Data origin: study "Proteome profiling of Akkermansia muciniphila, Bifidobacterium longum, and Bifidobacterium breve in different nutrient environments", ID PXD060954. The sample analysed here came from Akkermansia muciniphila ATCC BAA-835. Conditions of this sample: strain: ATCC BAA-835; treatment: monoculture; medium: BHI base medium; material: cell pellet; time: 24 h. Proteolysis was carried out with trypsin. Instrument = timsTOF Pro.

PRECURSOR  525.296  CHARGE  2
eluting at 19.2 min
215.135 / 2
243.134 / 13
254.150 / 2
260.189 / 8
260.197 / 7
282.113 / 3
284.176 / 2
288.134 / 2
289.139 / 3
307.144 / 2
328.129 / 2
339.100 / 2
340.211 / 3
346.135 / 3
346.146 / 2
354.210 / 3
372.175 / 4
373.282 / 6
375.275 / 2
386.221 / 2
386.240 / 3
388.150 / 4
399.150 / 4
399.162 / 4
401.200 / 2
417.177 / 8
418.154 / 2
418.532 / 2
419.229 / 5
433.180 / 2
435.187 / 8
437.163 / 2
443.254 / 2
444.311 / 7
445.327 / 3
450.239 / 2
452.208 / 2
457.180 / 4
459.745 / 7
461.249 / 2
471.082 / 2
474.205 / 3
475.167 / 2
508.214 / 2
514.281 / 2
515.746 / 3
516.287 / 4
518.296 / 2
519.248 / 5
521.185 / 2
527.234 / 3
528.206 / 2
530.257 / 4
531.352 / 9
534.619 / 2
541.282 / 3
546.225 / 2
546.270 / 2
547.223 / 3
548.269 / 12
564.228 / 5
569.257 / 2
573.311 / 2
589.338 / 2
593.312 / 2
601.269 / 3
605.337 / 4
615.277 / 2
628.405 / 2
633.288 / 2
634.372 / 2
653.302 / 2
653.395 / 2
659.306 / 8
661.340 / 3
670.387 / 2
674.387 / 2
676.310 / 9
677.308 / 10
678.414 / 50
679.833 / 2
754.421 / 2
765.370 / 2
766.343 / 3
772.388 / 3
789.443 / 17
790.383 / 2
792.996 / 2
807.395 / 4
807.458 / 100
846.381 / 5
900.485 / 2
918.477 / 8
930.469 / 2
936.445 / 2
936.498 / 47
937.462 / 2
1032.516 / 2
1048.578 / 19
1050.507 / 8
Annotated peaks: 260.197: y2, 373.282: y3, 444.311: y4, 531.352: y5, 678.414: y6, 807.458: y7, 936.498: y8, 243.134: b2, 372.175: b3, 519.248: b4, 677.308: b6, 790.383: b7, 789.443: y7-H2O, 918.477: y8-H2O, 459.745: y8-H2O++, 659.306: b6-H2O, 772.388: b7-H2O, 516.287: prec-H2O++, 419.229: int(FSAI), 435.187: int(EFSA)
Candidate: IEEFSAIIK (99%)
Mods: none
Calculated monoisotopic mass: 1048.5805 Da
Explained intensity: 56%
Backbone bonds with an ion: 7 of 8
Protein: Phosphoglycerate kinase (pgk, B2UKW8)
Residues: 305-313
Neutral mass: 1048.577 Da
Cleavage: one end was not made by the enzyme